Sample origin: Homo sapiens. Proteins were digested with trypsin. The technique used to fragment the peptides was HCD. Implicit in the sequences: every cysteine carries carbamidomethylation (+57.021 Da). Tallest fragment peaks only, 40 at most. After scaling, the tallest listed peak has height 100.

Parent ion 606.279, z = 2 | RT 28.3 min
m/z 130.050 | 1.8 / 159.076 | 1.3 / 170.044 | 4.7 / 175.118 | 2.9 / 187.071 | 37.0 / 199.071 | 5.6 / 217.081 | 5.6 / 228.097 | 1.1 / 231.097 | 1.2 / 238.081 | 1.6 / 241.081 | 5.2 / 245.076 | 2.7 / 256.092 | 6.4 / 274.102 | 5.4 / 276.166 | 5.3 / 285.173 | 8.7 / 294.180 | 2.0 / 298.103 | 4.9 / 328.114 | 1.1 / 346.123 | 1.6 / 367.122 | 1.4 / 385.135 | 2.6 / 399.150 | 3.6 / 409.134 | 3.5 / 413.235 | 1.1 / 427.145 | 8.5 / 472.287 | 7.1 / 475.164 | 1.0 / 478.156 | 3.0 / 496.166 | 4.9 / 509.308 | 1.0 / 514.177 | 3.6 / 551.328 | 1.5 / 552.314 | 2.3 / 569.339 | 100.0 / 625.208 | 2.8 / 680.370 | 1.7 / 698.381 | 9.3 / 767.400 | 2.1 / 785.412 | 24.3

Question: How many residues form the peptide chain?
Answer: Residues: 11.

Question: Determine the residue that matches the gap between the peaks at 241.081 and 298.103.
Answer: The gap comes to 57.022. The residue that fits is glycine (G), residue mass 57.021.

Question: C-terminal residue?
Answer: R (arginine).

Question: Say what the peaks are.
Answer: internal-EG-CO = 159.076 | y1 = 175.118 | internal-EG = 187.071 | internal-ES-H2O = 199.071 | internal-ES = 217.081 | b2 = 241.081 | internal-GES-H2O = 256.092 | internal-GES = 274.102 | y2 = 276.166 | y5++ = 285.173 | internal-PPV = 294.180 | b3 = 298.103 | internal-ESE-H2O = 328.114 | internal-ESE = 346.123 | a4 = 399.150 | b4-H2O = 409.134 | b4 = 427.145 | y4 = 472.287 | b5-H2O = 496.166 | b5 = 514.177 | y5-H2O = 551.328 | y5-NH3 = 552.314 | y5 = 569.339 | b6-H2O = 625.208 | y6-H2O = 680.370 | y6 = 698.381 | y7-H2O = 767.400 | y7 = 785.412

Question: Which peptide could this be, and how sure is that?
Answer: [Gln->pyro-Glu]-QEGESEPPVTR
Posterior probability: 99%